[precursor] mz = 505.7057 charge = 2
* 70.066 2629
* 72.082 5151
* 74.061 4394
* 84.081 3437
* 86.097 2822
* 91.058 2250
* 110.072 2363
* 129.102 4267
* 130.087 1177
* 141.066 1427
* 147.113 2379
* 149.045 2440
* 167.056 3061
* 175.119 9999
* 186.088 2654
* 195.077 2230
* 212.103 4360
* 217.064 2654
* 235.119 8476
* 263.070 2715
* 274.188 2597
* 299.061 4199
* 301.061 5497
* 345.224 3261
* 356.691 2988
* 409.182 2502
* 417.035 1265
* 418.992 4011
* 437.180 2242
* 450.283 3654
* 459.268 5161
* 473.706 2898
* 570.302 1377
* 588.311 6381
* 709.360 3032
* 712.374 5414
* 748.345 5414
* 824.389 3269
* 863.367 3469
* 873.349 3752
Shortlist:
1. M(ox)DC(cam)ENAVR, 0.99
Calculated monoisotopic mass: 1009.3957 Da; Intensity explained: 34%; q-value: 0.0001; Measured neutral mass: 1009.397 Da; Order not shown by the fragments: none
Peak labels:
m/z 72.082: immonium V
m/z 175.119: y(1)+
m/z 263.070: b(2)+
m/z 274.188: y(2)+
m/z 345.224: y(3)+
m/z 459.268: y(4)+
m/z 473.706: p-CH4SO++
m/z 570.302: y(5)-H2O+
m/z 588.311: y(5)+
m/z 748.345: y(6)+
m/z 863.367: y(7)+

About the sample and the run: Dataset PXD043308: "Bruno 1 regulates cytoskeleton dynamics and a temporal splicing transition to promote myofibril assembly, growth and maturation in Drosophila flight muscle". Species of origin: Drosophila melanogaster. The sample: material: flight muscle. Proteolysis was carried out with trypsin. The measurements used Q Exactive HF as the mass spectrometer and HCD for fragmentation.